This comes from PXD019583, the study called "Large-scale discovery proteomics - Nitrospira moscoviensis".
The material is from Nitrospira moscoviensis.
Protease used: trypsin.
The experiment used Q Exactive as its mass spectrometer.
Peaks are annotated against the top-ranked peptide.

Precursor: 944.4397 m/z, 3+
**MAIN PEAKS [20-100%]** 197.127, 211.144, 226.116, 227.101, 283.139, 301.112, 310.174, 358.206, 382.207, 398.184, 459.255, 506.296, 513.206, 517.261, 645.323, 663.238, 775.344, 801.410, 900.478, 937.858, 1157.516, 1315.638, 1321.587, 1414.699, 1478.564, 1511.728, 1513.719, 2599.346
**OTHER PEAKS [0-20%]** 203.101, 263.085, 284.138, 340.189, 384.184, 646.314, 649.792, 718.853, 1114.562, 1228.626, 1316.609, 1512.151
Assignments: 358.21 is y3 +PNK; 459.26 is y4 +T; 645.32 is y6 +GE; 801.41 is y8 +GV; 900.48 is y9 +V; 1114.56 is y11 +DV; 1228.63 is y12 +N; 1414.70 is y13 +W; 1511.73 is y14 +P; 663.24 is b6; 1157.52 is b11; 203.10 is a2; 283.14 is int. GPQ; 382.21 is int. GPQV; 398.18 is int. PWN; 513.21 is int. PWND
Candidate: TESGC[Carbamidomethyl]QIGPQVYPWNDVVGVGETPNK
Reliability: 0.90
PTMs: carbamidomethylation on C5
Chemical formula: C123H187N33O42S
Calculated mass: 2830.3232 Da
Error: -9.2 ppm
Explained intensity: 47%
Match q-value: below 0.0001
Organism: Nitrospira moscoviensis
Residues the ladder does not order: T1-Q6, I7-V11, D16-V17, G19-V20, G21-E22, P24-K26